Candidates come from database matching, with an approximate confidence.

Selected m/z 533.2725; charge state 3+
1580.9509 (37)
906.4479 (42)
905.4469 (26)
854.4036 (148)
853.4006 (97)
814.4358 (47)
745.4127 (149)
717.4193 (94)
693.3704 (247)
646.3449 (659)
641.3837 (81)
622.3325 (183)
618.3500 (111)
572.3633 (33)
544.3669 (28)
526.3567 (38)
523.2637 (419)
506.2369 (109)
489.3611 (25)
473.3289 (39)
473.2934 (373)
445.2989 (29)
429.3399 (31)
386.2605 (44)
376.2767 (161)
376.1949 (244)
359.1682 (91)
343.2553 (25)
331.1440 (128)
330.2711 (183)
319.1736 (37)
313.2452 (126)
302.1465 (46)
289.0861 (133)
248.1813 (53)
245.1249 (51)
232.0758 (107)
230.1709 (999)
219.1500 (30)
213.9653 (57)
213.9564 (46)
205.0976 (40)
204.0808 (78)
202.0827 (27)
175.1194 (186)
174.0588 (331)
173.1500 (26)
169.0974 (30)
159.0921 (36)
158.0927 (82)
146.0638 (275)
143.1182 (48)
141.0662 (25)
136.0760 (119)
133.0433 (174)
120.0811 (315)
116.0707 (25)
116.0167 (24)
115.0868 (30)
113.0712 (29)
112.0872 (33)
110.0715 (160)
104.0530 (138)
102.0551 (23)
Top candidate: (ac)-MDK(tmt)VC(cam)AVFGGSR (confident, 99%)
Modifications: acetylation on the N-terminus, a TMT 6/10/11-plex tag on K3 and carbamidomethylation on C5 | Elemental formula: C65[13C]4H113N18[15N]O20S2 | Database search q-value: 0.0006 | Protein: 3-oxoacyl-[acyl-carrier-protein] reductase (CBR4, Q8N4T8) | Protein positions: 1-12
Ions assigned: 230.1709: whole tag, 646.3449: b3, 523.2637: y5, 473.2934: DK(tmt) internal, 174.0588: b1, 120.0811: imm(F), 146.0638: a1, 693.3704: y7, 376.1949: y4, 175.1194: y1, 622.3325: y6, 133.0433: imm(C(cam)), 745.4127: b4, 104.0530: imm(M), 289.0861: b2, 331.1440: VC(cam)A internal, 618.3500: a3, 506.2369: y5-17, 232.0758: C(cam)A internal, 853.4006: y8, 717.4193: a4, 359.1682: y4-17, 158.0927: y1-17, 204.0808: C(cam)A-28 internal, 245.1249: y2-17, 302.1465: y3-17, 205.0976: FG internal, 319.1736: y3, 112.0872: imm(R-17), 572.3633: DK(tmt)V internal, 445.2989: DK(tmt)-28 internal, 202.0827: GGS internal, 905.4469: b5

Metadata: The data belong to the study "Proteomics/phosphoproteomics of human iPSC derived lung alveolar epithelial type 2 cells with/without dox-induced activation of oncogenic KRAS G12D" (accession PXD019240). The sample comes from Homo sapiens. Sample conditions: strain: iPSC line with NKX2-1 GFP and SFTPC tdTomato reporters; material: iPSC-derived alveolar epithelial type 2 cells; genotype: doxycycline-inducible KRAS G12D in AAVS1; extract: whole proteome; tmt mix: doxycycline vs vehicle. Digest: trypsin. The instrument used was Q Exactive HF-X. The software merged each recognised isotope cluster into one peak at charge 1.